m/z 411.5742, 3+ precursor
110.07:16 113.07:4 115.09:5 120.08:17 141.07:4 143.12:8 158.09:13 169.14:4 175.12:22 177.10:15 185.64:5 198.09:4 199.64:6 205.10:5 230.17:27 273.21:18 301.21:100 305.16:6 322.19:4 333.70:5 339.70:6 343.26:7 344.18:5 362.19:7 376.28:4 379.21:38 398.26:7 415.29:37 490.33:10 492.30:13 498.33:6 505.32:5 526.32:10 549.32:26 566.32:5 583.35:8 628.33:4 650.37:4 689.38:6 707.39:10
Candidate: (tmt)-APQGTGLGFR (almost certain, 99%)
PTMs: a TMT 6/10/11-plex tag on the N-terminus; Precursor mass error: +10.7 ppm; Cleavages seen: 9 of 9; Peptide ends: one end was not made by the enzyme; Residues whose order the peaks leave open: none
Matched peaks: 175.12 = y1, 322.19 = y2, 379.21 = y3, 492.30 = y4, 549.32 = y5, 650.37 = y6, 707.39 = y7, 301.21 = b1, 398.26 = b2, 526.32 = b3, 583.35 = b4, 158.09 = y1-NH3, 305.16 = y2-NH3, 362.19 = y3-NH3, 689.38 = y7-H2O, 566.32 = b4-NH3, 273.21 = a1, 498.33 = a3, 177.10 = internal-GF-CO, 205.10 = internal-GF, 120.08 = immonium F, 230.17 = intact tag

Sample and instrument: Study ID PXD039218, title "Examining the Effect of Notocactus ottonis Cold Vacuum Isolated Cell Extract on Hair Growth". Experimental condition: organism: Mus musculus; material: skin; treatment: vehicle (propylene glycol, ethanol, water); time: 1 week; fraction: 4. Digestion: trypsin. The instrument was Q Exactive, and the fragmentation method was HCD.